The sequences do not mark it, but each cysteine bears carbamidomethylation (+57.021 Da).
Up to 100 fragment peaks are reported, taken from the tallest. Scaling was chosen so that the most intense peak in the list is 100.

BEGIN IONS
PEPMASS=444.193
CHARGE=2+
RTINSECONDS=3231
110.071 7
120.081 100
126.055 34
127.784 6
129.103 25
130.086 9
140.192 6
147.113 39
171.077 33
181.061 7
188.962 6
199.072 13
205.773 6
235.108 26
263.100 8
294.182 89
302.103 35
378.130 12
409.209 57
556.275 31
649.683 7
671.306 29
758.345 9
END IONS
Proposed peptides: {"ESDFDFK": 0.99}
PTMs: none; Molecular formula: C40H54N8O15; Theoretical neutral mass: 886.3709 Da; Explained intensity: 68%; Measured neutral mass: 886.371 Da; Order not fixed by the main ion series: E1-S2
Ion assignments: immonium F = 120.081, y1-H2O = 129.103, y1-NH3 = 130.086, y1 = 147.113, b2-H2O = 199.072, y2 = 294.182, DFD internal = 378.130, y3 = 409.209, y4 = 556.275, y5 = 671.306

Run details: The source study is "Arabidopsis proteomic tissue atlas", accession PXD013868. Organism(s): Arabidopsis thaliana. Sample conditions: strain: Columbia-0; genotype: wild type. Digested with trypsin. The mass spectrometer used was Q Exactive HF, with HCD as the fragmentation method.